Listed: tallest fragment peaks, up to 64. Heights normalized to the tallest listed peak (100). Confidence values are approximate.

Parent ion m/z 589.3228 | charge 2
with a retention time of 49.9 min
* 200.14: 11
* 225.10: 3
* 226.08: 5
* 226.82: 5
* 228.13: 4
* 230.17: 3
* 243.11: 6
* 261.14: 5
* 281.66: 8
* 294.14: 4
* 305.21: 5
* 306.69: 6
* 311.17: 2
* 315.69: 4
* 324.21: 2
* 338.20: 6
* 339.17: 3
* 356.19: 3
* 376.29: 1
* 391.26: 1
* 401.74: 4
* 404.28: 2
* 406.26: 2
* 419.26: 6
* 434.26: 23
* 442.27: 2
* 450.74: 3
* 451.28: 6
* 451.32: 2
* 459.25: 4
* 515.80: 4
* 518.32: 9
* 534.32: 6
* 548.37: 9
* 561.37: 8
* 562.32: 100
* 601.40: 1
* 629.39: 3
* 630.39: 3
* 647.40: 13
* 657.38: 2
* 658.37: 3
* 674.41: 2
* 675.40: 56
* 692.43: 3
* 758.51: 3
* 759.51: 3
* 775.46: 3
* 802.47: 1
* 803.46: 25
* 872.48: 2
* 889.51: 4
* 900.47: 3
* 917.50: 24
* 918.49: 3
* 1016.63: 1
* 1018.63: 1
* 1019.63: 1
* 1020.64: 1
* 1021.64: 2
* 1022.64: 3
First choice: (+304.21)-EQIQNIE 90%
PTMs: a TMTpro tag on the N-terminus; Elemental formula: C44[13C]7H85N11[15N]2O18; Calculated monoisotopic mass: 1176.6311 Da; Mass error: -0.1 ppm; Matched intensity: 67%; Bond coverage: 5 of 6; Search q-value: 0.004
Fragment matches:
* 200.14: 11 "int NI-CO"
* 225.10: 3 "?"
* 226.08: 5 "?"
* 226.82: 5 "?"
* 228.13: 4 "int NI"
* 230.17: 3 "?"
* 243.11: 6 "int QN"
* 261.14: 5 "y2"
* 281.66: 8 "?"
* 294.14: 4 "?"
* 305.21: 5 "cleaved tag"
* 306.69: 6 "?"
* 311.17: 2 "?"
* 315.69: 4 "?"
* 324.21: 2 "?"
* 338.20: 6 "?"
* 339.17: 3 "?"
* 356.19: 3 "int IQN"
* 376.29: 1 "?"
* 391.26: 1 "?"
* 401.74: 4 "?"
* 404.28: 2 "?"
* 406.26: 2 "a1"
* 419.26: 6 "?"
* 434.26: 23 "b1"
* 442.27: 2 "?"
* 450.74: 3 "?"
* 451.28: 6 "?"
* 451.32: 2 "?"
* 459.25: 4 "?"
* 515.80: 4 "?"
* 518.32: 9 "?"
* 534.32: 6 "a2"
* 548.37: 9 "?"
* 561.37: 8 "?"
* 562.32: 100 "b2"
* 601.40: 1 "?"
* 629.39: 3 "?"
* 630.39: 3 "?"
* 647.40: 13 "a3"
* 657.38: 2 "b3-H2O"
* 658.37: 3 "b3-NH3"
* 674.41: 2 "?"
* 675.40: 56 "b3"
* 692.43: 3 "?"
* 758.51: 3 "?"
* 759.51: 3 "?"
* 775.46: 3 "a4"
* 802.47: 1 "?"
* 803.46: 25 "b4"
* 872.48: 2 "?"
* 889.51: 4 "a5"
* 900.47: 3 "b5-NH3"
* 917.50: 24 "b5"
* 918.49: 3 "?"
* 1016.63: 1 "?"
* 1018.63: 1 "?"
* 1019.63: 1 "?"
* 1020.64: 1 "?"
* 1021.64: 2 "?"
* 1022.64: 3 "?"

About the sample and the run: Digestion was done with trypsin. For these measurements the instrument was Orbitrap Fusion Lumos.